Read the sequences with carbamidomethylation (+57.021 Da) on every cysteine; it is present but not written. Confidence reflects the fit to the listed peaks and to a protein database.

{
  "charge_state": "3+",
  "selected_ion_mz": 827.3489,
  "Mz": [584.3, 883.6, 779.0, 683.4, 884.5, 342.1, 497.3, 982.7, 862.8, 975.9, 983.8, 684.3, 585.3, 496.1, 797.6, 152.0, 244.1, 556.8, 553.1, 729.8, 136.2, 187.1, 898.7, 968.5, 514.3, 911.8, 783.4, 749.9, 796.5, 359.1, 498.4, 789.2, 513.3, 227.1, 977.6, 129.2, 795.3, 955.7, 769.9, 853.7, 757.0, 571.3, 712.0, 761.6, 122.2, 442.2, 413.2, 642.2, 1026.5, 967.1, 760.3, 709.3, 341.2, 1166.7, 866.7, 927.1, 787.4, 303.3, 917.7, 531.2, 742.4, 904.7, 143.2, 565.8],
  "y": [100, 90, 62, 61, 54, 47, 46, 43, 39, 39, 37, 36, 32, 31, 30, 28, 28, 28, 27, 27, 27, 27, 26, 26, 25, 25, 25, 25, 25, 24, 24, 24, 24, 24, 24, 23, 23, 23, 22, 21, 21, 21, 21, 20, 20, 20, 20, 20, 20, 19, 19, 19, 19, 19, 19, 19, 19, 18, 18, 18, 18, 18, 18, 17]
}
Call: QDDATGAGQDS(ph)ENEVSLVSGHQR (very strong, 98%)
Share of listed intensity explained: 43%
Bond coverage: 12 of 22
Observed mass: 2479.025 Da
Fragment matches: 227.1: b2-NH3, 244.1: b2, 303.3: y2, 341.2: b3-H2O, 359.1: b3, 413.2: b4-NH3, 497.3: y4, 513.3: b5-H2O, 514.3: b5-NH3, 531.2: b5, 584.3: y5, 585.3: y5 13C, 683.4: y6, 684.3: y6 13C, 749.9: b14++, 761.6: y13++, 796.5: y7, 883.6: y8, 884.5: y8 13C, 911.8: y16++, 975.9: y18++, 982.7: y9

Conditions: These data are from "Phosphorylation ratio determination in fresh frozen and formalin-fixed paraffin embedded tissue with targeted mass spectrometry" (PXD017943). The sample analysed here came from Homo sapiens. Sample details: material: formalin-fixed paraffin-embedded brain tissue; clinical group: glioblastoma multiforme. The spectra were recorded on Orbitrap Fusion Lumos. Fragment m/z values are accurate only to about 0.5.